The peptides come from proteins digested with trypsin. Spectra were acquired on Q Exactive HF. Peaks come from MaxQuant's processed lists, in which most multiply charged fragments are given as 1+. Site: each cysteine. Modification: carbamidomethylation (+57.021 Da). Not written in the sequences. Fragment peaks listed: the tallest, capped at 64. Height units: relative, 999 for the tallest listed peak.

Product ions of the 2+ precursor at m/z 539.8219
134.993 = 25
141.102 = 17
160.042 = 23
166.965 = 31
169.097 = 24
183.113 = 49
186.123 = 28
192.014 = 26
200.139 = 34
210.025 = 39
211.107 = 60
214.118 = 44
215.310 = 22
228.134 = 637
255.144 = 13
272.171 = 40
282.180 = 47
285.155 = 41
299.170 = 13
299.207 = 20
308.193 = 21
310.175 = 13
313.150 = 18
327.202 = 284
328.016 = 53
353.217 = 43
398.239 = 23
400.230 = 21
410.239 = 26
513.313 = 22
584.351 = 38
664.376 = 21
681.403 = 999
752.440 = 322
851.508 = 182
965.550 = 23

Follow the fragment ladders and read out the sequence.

The 2+ precursor at m/z 539.8219 corresponds to a neutral mass of 1077.629 Da.

y series | from C-terminus | start H2O + H+ (19.018):
y2 272.171: +253.153 = a gap that could be P + R
y3 400.230: +128.059 = Q
y4 513.313: +113.083 = L/I
y5 584.351: +71.038 = A
y6 681.403: +97.052 = P
y7 752.440: +71.037 = A
y8 851.508: +99.068 = V
y9 965.550: +114.042 = N
From the final y ion to the full peptide (MH+): 113.09 = L/I

b ladder (N-terminus first), start = proton (1.007):
b2 228.134: +227.127 = a gap that could be A + R, or L/I + N, or Q + V
b3 327.202: +99.068 = V
b4 398.239: +71.037 = A

Putting the steps together: LNVAPALQ[253.153 Da]. This is not a full sequence. Any L could be I.

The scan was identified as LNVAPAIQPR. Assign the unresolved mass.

PR accounts for the 253.153 gap (calc. 253.154).
Its calculated mass is 1077.629 Da, and the precursor gives 1077.629.

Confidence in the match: 99%
Fragment ions: 141.102 internal-AP-CO; 169.097 internal-AP; 186.123 internal-NV-CO; 200.139 a2; 211.107 b2-NH3; 214.118 internal-NV; 228.134 b2; 255.144 y2-NH3; 272.171 y2; 282.180 internal-PAI; 285.155 internal-NVA; 299.207 a3; 310.175 b3-NH3; 327.202 b3; 353.217 internal-APAI; 398.239 b4; 400.230 y3; 410.239 internal-PAIQ; 513.313 y4; 584.351 y5; 664.376 y6-NH3; 681.403 y6; 752.440 y7; 851.508 y8; 965.550 y9